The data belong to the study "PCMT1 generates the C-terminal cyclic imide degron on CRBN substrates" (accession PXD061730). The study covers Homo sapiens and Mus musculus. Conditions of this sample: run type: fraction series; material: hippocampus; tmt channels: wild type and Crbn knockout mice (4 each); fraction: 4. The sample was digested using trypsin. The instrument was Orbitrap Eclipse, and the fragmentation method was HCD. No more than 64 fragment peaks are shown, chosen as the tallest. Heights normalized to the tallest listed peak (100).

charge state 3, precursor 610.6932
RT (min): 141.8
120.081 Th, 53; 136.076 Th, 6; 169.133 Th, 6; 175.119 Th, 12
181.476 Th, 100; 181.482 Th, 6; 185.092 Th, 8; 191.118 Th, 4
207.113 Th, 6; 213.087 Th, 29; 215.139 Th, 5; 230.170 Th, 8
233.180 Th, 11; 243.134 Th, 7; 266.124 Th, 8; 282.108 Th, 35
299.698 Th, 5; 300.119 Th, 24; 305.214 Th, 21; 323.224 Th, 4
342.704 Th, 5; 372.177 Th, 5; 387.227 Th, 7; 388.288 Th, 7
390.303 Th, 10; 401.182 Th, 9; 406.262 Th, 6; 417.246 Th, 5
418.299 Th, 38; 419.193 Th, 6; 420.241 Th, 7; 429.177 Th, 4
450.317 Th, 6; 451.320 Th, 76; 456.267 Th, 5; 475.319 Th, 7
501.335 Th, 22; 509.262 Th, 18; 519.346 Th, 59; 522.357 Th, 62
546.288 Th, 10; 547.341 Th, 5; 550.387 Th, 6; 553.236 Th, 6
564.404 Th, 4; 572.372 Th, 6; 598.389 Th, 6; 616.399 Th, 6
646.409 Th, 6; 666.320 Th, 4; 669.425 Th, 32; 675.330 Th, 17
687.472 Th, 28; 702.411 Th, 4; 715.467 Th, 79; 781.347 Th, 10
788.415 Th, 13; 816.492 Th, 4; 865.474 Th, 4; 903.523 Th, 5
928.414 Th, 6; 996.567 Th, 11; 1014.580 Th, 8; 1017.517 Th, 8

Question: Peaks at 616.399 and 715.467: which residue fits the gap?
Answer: A residue mass of 99.068, that of valine (V), matches the observed gap of 99.068.

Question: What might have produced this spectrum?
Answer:
1. (tmtpro)-LTPVPDSFFAK(tmtpro), secure, 99%

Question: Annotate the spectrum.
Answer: 451.320 y1; 522.357 y2; 669.425 y3; 816.492 y4; 903.523 y5; 418.299 b1; 519.346 b2; 616.399 b3; 715.467 b4; 1014.580 b7; 501.335 b2-H2O; 598.389 b3-H2O; 996.567 b7-H2O; 390.303 a1; 687.472 a4; 185.092 internal-PD-CO; 213.087 internal-PD; 282.108 internal-PDS-H2O; 300.119 internal-PDS; 120.081 imm. F; 305.214 cleaved tag

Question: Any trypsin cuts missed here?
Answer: Count: 0.

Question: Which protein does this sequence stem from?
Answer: Pre-mRNA-processing factor 6 (PRPF6, O94906, Homo sapiens), residues 179 to 189 (shared; other genes: 1).

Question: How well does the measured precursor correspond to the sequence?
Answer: The computed m/z is 610.6934; the error is therefore -0.4 ppm.